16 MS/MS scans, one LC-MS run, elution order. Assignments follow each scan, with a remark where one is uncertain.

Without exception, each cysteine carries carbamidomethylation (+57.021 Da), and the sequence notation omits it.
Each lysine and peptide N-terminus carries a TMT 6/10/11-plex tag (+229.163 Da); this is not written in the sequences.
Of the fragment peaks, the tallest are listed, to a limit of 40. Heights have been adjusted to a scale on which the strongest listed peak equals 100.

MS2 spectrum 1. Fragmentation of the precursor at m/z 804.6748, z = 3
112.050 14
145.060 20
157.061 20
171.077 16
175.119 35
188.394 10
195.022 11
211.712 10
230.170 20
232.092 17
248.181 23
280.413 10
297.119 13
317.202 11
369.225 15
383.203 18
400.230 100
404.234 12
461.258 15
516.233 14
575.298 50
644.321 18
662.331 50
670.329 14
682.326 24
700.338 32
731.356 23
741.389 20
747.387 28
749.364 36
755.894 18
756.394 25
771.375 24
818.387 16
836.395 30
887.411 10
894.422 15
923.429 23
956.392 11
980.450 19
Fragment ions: y1 +R (175.119) | y4 +PGA (400.230) | y10 (956.392) | b1 +S (317.202) | b2 +S (404.234) | b3 +G (461.258) | b4 +N (575.298) | b5 +S (662.331) | b6 +S (749.364) | b7 +S (836.395) | b8 +S (923.429) | b9 +G (980.450) | y4-NH3 (383.203) | y8-H3PO4 (700.338) | y9-H3PO4 (771.375) | b5-H2O (644.321) | b6-H2O (731.356) | b7-H2O (818.387) | int. SG (145.060) | int. SSG (232.092) | cleaved tag (230.170)
Call: SSGNSSSSGSGSGSTSAGSSS[Phospho]PGAR
Certainty: fair, 65%
Also possible: SSGNSSSSGSGSGSTSAGSS[Phospho]SPGAR (speculative, 15%); SSGNSSSSGSGSGSTSAGS[Phospho]SSPGAR (speculative, 15%)
Localization is not certain.
Organism: Homo sapiens

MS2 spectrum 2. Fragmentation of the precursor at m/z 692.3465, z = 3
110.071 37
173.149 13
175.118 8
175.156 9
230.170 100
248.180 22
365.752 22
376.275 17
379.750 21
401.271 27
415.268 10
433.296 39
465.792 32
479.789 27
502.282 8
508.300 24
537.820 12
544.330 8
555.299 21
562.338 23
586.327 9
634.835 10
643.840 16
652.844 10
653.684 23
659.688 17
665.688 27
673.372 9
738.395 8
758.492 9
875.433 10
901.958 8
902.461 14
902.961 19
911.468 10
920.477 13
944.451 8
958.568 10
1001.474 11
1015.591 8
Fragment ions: y1 +K (376.275) | y2 +G (433.296) | y3 +E (562.338) | b3 +KGN (758.492) | b3²⁺ (379.750) | b4²⁺ +A (415.268) | b5 +E (958.568) | b5²⁺ (479.789) | b6 +G (1015.591) | b6²⁺ (508.300) | y3-H2O (544.330) | y4-H2O (673.372) | y6-H3PO4 (875.433) | b8-H3PO4²⁺ (586.327) | b9-H3PO4²⁺ (643.840) | parent-H3PO4³⁺ (659.688) | cleaved tag (230.170)
Call: KGNAEGSS[Phospho]DEEGK
Certainty: fair, 80%
Also possible: KGNAEGS[Phospho]SDEEGK (speculative, 15%)
Localization is not certain.
Organism: Homo sapiens

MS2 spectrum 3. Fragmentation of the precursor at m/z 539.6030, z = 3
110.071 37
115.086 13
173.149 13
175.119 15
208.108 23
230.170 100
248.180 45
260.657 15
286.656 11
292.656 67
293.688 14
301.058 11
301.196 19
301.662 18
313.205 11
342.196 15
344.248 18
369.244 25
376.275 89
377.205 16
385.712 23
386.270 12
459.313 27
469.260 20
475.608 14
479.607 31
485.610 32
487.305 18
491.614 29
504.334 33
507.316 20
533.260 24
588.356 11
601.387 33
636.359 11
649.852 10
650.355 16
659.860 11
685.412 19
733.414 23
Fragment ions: y1 +K (376.275) | y2 +M (507.316) | y3 +E (636.359) | y4 +P (733.414) | b1 +R (386.270) | cleaved tag (230.170)
Call: RPM[Oxidation]SS[Phospho]PEMK
Certainty: fair, 70%
Also possible: RPM[Oxidation]S[Phospho]SPEMK (speculative, 30%)
Localization is not certain.
Organism: Homo sapiens

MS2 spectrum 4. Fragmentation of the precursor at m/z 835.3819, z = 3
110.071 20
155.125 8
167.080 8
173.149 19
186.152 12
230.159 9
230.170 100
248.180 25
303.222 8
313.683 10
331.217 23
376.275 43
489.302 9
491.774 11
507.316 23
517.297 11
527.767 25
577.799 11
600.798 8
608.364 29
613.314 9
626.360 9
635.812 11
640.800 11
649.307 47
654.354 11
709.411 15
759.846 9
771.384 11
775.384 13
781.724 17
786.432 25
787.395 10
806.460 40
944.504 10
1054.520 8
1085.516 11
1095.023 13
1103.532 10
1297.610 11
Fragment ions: y1 +K (376.275) | y2 +M (507.316) | y3 +T (608.364) | y4 +T (709.411) | y5 +P (806.460) | b1 +T (331.217) | b2 +W (517.297) | b3 +H (654.354) | b6 +ERD (1054.520) | b6²⁺ (527.767) | b8 +QD (1297.610) | b8²⁺ (649.307) | b8-NH3²⁺ (640.800) | a1 (303.222) | a2 (489.302) | a3 (626.360) | immonium H (110.071) | cleaved tag (230.170)
Call: TWHERDQDM[Oxidation]SS[Phospho]PTTMK
Certainty: good, 85%
Also possible: TWHERDQDM[Oxidation]S[Phospho]SPTTMK (speculative, 15%)
Localization is not certain.
Calculated monoisotopic mass: 2503.1279 Da
Organism: Homo sapiens
Order taken from the database: E4-D6, Q7-D8, M9-S11

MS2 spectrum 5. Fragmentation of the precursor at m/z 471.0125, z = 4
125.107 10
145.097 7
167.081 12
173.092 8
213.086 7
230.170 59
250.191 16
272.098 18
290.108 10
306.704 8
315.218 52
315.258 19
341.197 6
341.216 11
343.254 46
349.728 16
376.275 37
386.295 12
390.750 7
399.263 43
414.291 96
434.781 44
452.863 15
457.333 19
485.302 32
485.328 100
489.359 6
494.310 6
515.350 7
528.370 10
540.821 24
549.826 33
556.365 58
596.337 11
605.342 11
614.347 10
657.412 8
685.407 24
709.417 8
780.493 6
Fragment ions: y1 +K (376.275) | y3²⁺ +PR (315.218) | b1 +L (343.254) | b2 +A (414.291) | b3 +A (485.328) | b4 +A (556.365) | b5 +E (685.407) | y2-NH3 (515.350) | y3-NH3²⁺ (306.704) | y4-H3PO4²⁺ (349.728) | y5-H3PO4²⁺ (399.263) | y6-H3PO4²⁺ (434.781) | y7-H3PO4²⁺ (485.302) | y8-H3PO4²⁺ (549.826) | y9-H3PO4²⁺ (614.347) | a1 (315.258) | a2 (386.295) | a3 (457.333) | a4 (528.370) | a5 (657.412) | int. TA-CO (145.097) | int. TA (173.092) | cleaved tag (230.170)
Call: LAAAEETAVS[Phospho]PRK
Certainty: firm, 99%
Calculated monoisotopic mass: 1880.0174 Da
Organism: Homo sapiens
Order taken from the database: E6-S10, P11-R12

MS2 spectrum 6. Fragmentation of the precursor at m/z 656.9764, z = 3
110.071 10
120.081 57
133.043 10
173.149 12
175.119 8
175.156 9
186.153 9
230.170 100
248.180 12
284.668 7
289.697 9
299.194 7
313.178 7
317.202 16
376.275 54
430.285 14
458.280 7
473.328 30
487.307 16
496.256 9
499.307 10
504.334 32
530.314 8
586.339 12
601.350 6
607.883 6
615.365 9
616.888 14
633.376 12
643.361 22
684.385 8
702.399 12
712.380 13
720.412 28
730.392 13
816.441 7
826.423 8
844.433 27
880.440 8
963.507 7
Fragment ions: y1 +K (376.275) | y2 +Q (504.334) | y3 +E (633.376) | y4 +S (720.412) | y5 +C (880.440) | b1 +S (317.202) | b2 +L (430.285) | y2-NH3 (487.307) | y3-H2O (615.365) | y4-H2O (702.399) | b3-H3PO4 (499.307) | b4-H3PO4 (586.339) | b5-H3PO4 (643.361) | b6-H3PO4 (730.392) | b7-H3PO4 (844.433) | immonium F (120.081) | immonium C(cam) (133.043) | cleaved tag (230.170)
Call: SLS[Phospho]SGSNFCSEQK
Certainty: fair, 65%
Also possible: SLSS[Phospho]GSNFCSEQK (speculative, 25%); SLSSGS[Phospho]NFCSEQK (speculative, 10%)
Localization is not certain.
Organism: Homo sapiens

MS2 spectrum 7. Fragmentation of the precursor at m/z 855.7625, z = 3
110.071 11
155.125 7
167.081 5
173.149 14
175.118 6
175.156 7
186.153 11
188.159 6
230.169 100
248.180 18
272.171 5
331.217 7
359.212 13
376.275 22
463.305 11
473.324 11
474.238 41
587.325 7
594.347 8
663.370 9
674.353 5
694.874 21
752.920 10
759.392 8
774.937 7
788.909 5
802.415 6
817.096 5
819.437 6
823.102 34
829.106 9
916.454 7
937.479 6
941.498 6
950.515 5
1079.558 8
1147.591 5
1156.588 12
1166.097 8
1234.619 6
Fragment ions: y1 +K (376.275) | y2 +S (463.305) | y3 +M (594.347) | b1 +E (359.212) | b2 +D (474.238) | b3 +I (587.325) | b4 +S (674.353) | b5 +Q (802.415) | b6 +N (916.454) | b8²⁺ +KD (694.874) | b9²⁺ +E (759.392) | y4-H3PO4 (663.370) | y7-H3PO4 (950.515) | y8-H3PO4 (1079.558) | b13-H3PO4²⁺ (937.479) | a1 (331.217) | parent-H3PO4³⁺ (823.102) | cleaved tag (230.169)
Call: EDISQNKDESSLS[Phospho]MSK
Certainty: fair, 80%
Also possible: EDISQNKDESS[Phospho]LSMSK (speculative, 10%); EDISQNKDES[Phospho]SLSMSK (speculative, 5%)
Localization is not certain.
Organism: Homo sapiens

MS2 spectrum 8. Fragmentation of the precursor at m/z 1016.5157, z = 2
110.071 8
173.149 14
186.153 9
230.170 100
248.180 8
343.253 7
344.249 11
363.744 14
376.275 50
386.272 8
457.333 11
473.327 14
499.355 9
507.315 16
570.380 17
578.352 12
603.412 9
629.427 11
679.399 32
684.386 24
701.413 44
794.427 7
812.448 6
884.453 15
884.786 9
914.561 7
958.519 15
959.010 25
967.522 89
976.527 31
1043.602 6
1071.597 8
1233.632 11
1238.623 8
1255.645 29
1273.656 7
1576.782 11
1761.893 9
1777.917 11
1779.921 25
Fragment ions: y1 +K (376.275) | y2 +M (507.315) | y3 +A (578.352) | y4 +T (679.399) | y5 +D (794.427) | b1 +L (343.253) | b2 +R (499.355) | b4 +SD (701.413) | b8 (1071.597) | y10-H3PO4 (1233.632) | b4-NH3 (684.386) | b6-NH3 (812.448) | b10-H3PO4 (1255.645) | a8 (1043.602) | parent-H3PO4²⁺ (967.522) | cleaved tag (230.170)
Call: LRSDAGLES[Phospho]DTAMK
Certainty: firm, 99%
Calculated monoisotopic mass: 2031.0114 Da
Organism: Homo sapiens
Order taken from the database: S3-D4, A5-E8

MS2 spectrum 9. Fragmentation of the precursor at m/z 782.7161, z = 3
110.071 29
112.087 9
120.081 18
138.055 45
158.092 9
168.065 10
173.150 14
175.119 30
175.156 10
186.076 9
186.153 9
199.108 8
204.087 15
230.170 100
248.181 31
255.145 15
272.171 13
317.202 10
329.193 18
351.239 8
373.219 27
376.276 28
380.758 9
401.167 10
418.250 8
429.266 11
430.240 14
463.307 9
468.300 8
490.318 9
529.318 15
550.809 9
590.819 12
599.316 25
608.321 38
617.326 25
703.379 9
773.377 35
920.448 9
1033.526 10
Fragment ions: y1 +R (175.119) | y2 +P (272.171) | y3 +T (373.219) | y7 (773.377) | y8 +F (920.448) | y9 +L (1033.526) | b2²⁺ +KN (351.239) | y1-NH3 (158.092) | y2-NH3 (255.145) | b4-H3PO4²⁺ (429.266) | b6-H3PO4²⁺ (550.809) | b7-H3PO4²⁺ (608.321) | int. PTSD (401.167) | immonium R-NH3 (112.087) | immonium F (120.081) | cleaved tag (230.170)
Call: KNSS[Phospho]QDDLFPTSDTPR
Certainty: fair, 65%
Also possible: KNS[Phospho]SQDDLFPTSDTPR (speculative, 30%)
Localization is not certain.
Organism: Homo sapiens

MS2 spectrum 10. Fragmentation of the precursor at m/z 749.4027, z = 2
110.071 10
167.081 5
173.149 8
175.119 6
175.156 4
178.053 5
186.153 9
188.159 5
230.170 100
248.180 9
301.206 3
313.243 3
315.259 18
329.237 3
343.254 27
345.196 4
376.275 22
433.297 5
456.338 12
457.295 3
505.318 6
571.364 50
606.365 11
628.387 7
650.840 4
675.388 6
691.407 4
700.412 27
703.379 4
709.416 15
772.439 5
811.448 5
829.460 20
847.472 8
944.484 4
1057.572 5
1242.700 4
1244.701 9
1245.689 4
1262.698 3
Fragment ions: y1 +K (376.275) | y2 +E (505.318) | y3 +T (606.365) | b1 +L (343.254) | b2 +L (456.338) | b3 +D (571.364) | b4 +G (628.387) | y4-H3PO4 (675.388) | y5-H3PO4 (772.439) | y6-H3PO4 (829.460) | y7-H3PO4 (944.484) | y8-H3PO4 (1057.572) | a1 (315.259) | parent-H3PO4²⁺ (700.412) | cleaved tag (230.170)
Call: LLDGPS[Phospho]TEK
Certainty: good, 95%
Calculated monoisotopic mass: 1496.7893 Da
Organism: Homo sapiens
Order taken from the database: P5-S6

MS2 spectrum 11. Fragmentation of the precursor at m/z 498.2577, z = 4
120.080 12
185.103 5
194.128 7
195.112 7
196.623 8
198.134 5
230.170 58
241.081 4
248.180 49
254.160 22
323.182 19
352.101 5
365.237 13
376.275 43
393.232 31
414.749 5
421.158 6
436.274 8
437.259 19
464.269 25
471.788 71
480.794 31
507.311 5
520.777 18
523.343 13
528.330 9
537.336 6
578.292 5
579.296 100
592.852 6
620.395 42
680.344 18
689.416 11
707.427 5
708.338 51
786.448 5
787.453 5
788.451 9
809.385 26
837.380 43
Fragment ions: y1 +K (376.275) | y2 +F (523.343) | y3 +P (620.395) | y6²⁺ +PRS[Phospho] (520.777) | b1 +Y (393.232) | b2 +A (464.269) | b3 +D (579.296) | b4 +E (708.338) | b5 +E (837.380) | y4-H3PO4 (689.416) | y6-H3PO4²⁺ (471.788) | y7-H3PO4²⁺ (528.330) | y8-H3PO4²⁺ (592.852) | a1 (365.237) | a2 (436.274) | a4 (680.344) | a5 (809.385) | int. PR (254.160) | int. PRS[Phospho] (421.158) | immonium F (120.080) | cleaved tag (230.170)
Call: YADEEIPRS[Phospho]PFK
Certainty: firm, 99%
Calculated monoisotopic mass: 1989.0014 Da
Organism: Homo sapiens
Order taken from the database: P7-S9

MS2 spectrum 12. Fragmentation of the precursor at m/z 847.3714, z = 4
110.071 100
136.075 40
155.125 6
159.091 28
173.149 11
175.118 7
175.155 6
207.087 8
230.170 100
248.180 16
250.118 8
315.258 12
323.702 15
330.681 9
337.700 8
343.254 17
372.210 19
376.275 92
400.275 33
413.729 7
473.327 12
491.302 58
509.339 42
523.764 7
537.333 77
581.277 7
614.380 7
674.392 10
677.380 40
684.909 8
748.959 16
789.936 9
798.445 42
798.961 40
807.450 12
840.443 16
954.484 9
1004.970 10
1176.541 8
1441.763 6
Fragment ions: y1 +K (376.275) | y2 +D (491.302) | y3 +W (677.380) | y4 +Y (840.443) | y5 +N (954.484) | b1 +I (343.254) | b2 +G (400.275) | b3 +H (537.333) | b4 +H (674.392) | b4²⁺ (337.700) | y3-NH3²⁺ (330.681) | b5-H3PO4²⁺ (372.210) | b8-H3PO4²⁺ (523.764) | b9-H3PO4²⁺ (581.277) | a1 (315.258) | a3 (509.339) | immonium H (110.071) | immonium Y (136.075) | immonium W (159.091) | cleaved tag (230.170)
Call: IGHHS[Phospho]TSDDSSAYRS[Phospho]VDEVNYWDK
Certainty: speculative, 25%
Also possible: IGHHS[Phospho]TSDDSS[Phospho]AYRSVDEVNYWDK (speculative, 25%); IGHHS[Phospho]TSDDS[Phospho]SAYRSVDEVNYWDK (speculative, 20%); IGHHS[Phospho]TSDDSSAY[Phospho]RSVDEVNYWDK (speculative, 20%)
Localization is not certain.
Organism: Homo sapiens

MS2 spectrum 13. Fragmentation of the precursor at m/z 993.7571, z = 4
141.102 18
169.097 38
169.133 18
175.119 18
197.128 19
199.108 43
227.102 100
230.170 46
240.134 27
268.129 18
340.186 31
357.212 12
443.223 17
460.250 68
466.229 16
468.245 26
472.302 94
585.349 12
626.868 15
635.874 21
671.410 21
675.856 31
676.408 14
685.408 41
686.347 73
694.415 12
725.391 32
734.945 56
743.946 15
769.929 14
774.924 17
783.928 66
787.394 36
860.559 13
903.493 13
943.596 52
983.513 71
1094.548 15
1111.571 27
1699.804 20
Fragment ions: y1 +R (175.119) | y4 +PTS (460.250) | y6 +PE (686.347) | y7 +T (787.394) | y9 +PV (983.513) | y10 +Q (1111.571) | y16 (1699.804) | b4 (860.559) | b10²⁺ (783.928) | b13²⁺ +PAA (903.493) | y4-NH3 (443.223) | y10-NH3 (1094.548) | b5-H3PO4 (943.596) | b5-H3PO4²⁺ (472.302) | b7-H3PO4²⁺ (585.349) | b8-H3PO4²⁺ (635.874) | b8-H2O²⁺ (675.856) | b9-H3PO4²⁺ (685.408) | b9-H2O²⁺ (725.391) | b10-H3PO4²⁺ (734.945) | b10-H2O²⁺ (774.924) | int. PA-CO (141.102) | int. PA (169.097) | int. VP-CO (169.133) | int. VP (197.128) | int. TP (199.108) | int. PE (227.102) | int. PAA (240.134) | int. PEL (340.186) | int. PAAPE (466.229) | int. PELQ (468.245) | cleaved tag (230.170)
Call: SSVKT[Phospho]PETVVPAAPELQPSTSTDQPVTPEPTSR
Certainty: good, 85%
Also possible: something unlisted (speculative, 15%)
Calculated monoisotopic mass: 3971.0182 Da
Organism: Homo sapiens
Order taken from the database: S1-K4, T5-V10, P11-A13, P14-Q17, P18-D23, P25-V26, P28-E29, P30-S32

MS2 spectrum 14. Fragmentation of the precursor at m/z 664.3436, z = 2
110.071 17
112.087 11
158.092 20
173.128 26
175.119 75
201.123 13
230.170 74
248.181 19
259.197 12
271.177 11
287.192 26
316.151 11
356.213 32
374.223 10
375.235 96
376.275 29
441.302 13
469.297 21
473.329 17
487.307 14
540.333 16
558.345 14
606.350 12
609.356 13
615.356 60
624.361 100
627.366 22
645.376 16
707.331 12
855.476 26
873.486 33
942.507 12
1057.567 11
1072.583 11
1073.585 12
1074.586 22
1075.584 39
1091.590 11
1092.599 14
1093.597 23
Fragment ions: y1 +R (175.119) | y3 +SL (375.235) | b1 +G (287.192) | b2 +S (374.223) | b3 +L (487.307) | b4 +A (558.345) | y1-NH3 (158.092) | y2-NH3 (271.177) | b2-H2O (356.213) | b3-H2O (469.297) | b4-H2O (540.333) | b5-H3PO4 (627.366) | b5-H2O (707.331) | b7-H3PO4 (855.476) | b8-H3PO4 (942.507) | a1 (259.197) | parent-H3PO4²⁺ (615.356) | int. SL-CO (173.128) | int. SL (201.123) | int. LDS (316.151) | immonium R-NH3 (112.087) | cleaved tag (230.170)
Call: GSLAS[Phospho]LDSLR
Certainty: good, 85%
Also possible: GSLASLDS[Phospho]LR (speculative, 5%); GS[Phospho]LASLDSLR (speculative, 5%)
Localization is not certain.
Calculated monoisotopic mass: 1326.6747 Da
Organism: Homo sapiens
Order taken from the database: S5-D7, S8-L9

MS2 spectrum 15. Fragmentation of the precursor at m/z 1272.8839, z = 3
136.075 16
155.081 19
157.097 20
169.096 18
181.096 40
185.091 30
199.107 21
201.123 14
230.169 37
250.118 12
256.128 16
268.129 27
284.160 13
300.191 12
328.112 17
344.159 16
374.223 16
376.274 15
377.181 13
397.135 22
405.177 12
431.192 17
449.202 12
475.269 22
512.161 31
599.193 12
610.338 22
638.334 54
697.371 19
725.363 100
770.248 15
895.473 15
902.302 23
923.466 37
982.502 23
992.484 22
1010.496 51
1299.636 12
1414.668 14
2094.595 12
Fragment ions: b2 +GS (374.223) | b3 +T (475.269) | b4 +Y (638.334) | b5 +S (725.363) | b7 +PT (923.466) | b8 +S (1010.496) | b12 (1414.668) | y8-H3PO4 (902.302) | b8-H2O (992.484) | a4 (610.338) | a5 (697.371) | a7 (895.473) | a8 (982.502) | int. SPA (256.128) | int. PDD (328.112) | int. SPGY (405.177) | int. TYSP (449.202) | immonium Y (136.075) | cleaved tag (230.169)
Call: GSTYSPTSPGYSPTSPTYSLTSPAISPDDS[Phospho]DEEN
Certainty: speculative, 20%
Also possible: GSTYSPTSPGYSPTSPTYSLTSPAIS[Phospho]PDDSDEEN (speculative, 20%); GSTYSPTSPGYSPTSPTYSLTS[Phospho]PAISPDDSDEEN (speculative, 10%); GSTYSPTSPGYSPTS[Phospho]PTYSLTSPAISPDDSDEEN (speculative, 5%); something unlisted (tentative, 45%)
Localization is not certain.

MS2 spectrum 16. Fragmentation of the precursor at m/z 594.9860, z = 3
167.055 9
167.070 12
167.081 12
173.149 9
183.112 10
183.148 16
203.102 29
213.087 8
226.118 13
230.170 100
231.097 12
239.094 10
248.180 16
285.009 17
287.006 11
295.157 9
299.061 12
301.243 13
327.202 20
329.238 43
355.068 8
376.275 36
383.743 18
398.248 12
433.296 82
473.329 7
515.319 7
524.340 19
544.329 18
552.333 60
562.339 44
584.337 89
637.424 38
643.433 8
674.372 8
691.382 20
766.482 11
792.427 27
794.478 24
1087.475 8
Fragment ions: y1 +K (376.275) | y2 +G (433.296) | y3 +E (562.339) | y4 +E (691.382) | y5 +T (792.427) | b1 +V (329.238) | b2 +W (515.319) | y3-H2O (544.329) | b3-H3PO4 (584.337) | b5-H3PO4 (794.478) | a1 (301.243) | int. TE-CO (203.102) | int. TE-H2O (213.087) | int. TE (231.097) | cleaved tag (230.170)
Call: VWS[Phospho]PLVTEEGK
Certainty: firm, 99%
Calculated monoisotopic mass: 1781.9370 Da
Organism: Homo sapiens
Order taken from the database: S3-V6

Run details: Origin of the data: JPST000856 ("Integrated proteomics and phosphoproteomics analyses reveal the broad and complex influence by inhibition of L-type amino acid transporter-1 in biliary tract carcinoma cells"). The sample originates from Homo sapiens. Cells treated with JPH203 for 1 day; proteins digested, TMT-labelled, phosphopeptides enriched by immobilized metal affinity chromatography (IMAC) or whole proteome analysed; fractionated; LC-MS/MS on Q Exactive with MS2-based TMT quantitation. Cleaved with trypsin. Source instrument: Q Exactive.